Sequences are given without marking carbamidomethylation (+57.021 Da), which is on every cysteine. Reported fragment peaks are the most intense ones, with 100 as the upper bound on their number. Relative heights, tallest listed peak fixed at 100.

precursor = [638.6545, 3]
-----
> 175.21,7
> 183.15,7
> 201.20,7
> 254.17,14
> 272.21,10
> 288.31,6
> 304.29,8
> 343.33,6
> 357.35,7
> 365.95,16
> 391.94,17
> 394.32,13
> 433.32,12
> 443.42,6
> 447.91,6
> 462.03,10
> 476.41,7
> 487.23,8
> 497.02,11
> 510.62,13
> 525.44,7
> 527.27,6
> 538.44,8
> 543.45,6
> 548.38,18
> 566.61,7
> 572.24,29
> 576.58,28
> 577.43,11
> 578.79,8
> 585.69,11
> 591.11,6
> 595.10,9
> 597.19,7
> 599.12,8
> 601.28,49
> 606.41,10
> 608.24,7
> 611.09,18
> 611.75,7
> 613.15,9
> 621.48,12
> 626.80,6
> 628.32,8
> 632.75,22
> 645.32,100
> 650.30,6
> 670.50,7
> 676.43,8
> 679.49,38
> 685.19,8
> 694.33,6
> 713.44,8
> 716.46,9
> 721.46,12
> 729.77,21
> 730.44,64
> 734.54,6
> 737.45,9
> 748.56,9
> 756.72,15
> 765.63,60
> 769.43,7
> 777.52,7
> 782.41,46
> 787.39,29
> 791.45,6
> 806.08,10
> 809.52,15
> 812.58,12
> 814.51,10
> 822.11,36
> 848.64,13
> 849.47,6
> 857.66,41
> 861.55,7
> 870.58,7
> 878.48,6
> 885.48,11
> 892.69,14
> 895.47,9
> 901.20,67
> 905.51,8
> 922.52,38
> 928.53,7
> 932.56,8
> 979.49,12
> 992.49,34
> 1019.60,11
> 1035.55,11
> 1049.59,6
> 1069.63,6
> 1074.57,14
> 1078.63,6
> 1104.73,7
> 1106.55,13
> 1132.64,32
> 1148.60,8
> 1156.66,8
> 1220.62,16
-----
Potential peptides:
1. ISALATHNNPLHPDEER, 99%
Modified residues: none | Formula: C81H128N26O28 | Precursor mass error: +1.3 ppm | Observed mass: 1912.942 Da
Peak annotations: 175.21 y1 +R; 304.29 y2 +E; 433.32 y3 +E; 645.32 y5 +PD; 782.41 y6 +H; 391.94 y6 2+; 895.47 y7 +L; 992.49 y8 +P; 497.02 y8 2+; 1106.55 y9 +N; 1220.62 y10 +N; 611.09 y10 2+; 679.49 y11 2+ +H; 729.77 y12 2+ +T; 765.63 y13 2+ +A; 822.11 y14 2+ +L; 857.66 y15 2+ +A; 572.24 y15 3+; 901.20 y16 2+ +S; 601.28 y16 3+; 201.20 b2 +IS; 272.21 b3 +A; 694.33 b7; 922.52 b9 +NN; 462.03 b9 2+; 1019.60 b10 +P; 1132.64 b11 +L; 806.08 b15 2+; 870.58 b16 2+ +E; 628.32 y5-NH3; 878.48 y7-NH3; 848.64 y15-H2O 2+; 183.15 b2-H2O; 254.17 b3-H2O; 676.43 b7-H2O; 791.45 b8-NH3; 905.51 b9-NH3; 510.62 b10 2+ or y13 3+; 548.38 y4 or y14 3+; 632.75 parent-H2O 3+

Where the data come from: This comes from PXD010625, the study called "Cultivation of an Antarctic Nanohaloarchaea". Sample conditions: run type: fraction series; organism: Candidatus Nanohaloarchaeum antarcticus with Halorubrum lacusprofundi (enrichment co-culture); material: cells (whole cell protein extract); extract: SDS-PAGE gel slice, in-gel trypsin digest; fraction: gel slice below 52 kDa. Enzymatic digestion was performed using trypsin. MS instrument: Orbitrap Fusion Lumos. Low-resolution MS/MS; allow 0.5 m/z on fragment masses.